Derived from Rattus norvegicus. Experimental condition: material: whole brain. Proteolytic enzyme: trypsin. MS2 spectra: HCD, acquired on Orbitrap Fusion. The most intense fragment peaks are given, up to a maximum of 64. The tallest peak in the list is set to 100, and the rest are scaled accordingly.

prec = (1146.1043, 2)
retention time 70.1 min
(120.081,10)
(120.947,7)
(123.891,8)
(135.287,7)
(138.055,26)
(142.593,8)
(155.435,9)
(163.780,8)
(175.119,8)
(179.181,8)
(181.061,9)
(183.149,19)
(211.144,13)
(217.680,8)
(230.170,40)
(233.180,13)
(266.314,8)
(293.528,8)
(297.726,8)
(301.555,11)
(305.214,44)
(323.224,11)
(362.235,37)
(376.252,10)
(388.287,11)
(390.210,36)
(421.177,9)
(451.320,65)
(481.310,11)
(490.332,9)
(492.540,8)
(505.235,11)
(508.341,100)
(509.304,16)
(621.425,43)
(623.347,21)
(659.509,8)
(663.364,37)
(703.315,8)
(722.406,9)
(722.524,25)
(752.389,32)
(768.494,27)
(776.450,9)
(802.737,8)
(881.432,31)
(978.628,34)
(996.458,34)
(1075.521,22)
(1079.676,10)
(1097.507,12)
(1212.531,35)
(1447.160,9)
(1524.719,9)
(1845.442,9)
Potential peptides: {"[+304.2071]-GFNEEDTDTPLFIGK[+304.2071]": "very high"}
Modifications: a TMTpro tag on the N-terminus and a TMTpro tag on K15
Elemental formula: C91[13C]14H161N19[15N]4O33
Observed mass: 2290.194 Da
Annotated peaks: 120.081 F immonium, 183.149 int. PL-CO, 211.144 int. PL, 305.214 cleaved tag, 362.235 b1+, 451.320 y1+, 481.310 a2+, 490.332 y2-H2O+, 508.341 y2+, 509.304 b2+, 621.425 y3+, 623.347 b3+, 752.389 b4+, 768.494 y4+, 881.432 b5+, 978.628 y6+, 996.458 b6+, 1079.676 y7+, 1097.507 b7+, 1212.531 b8+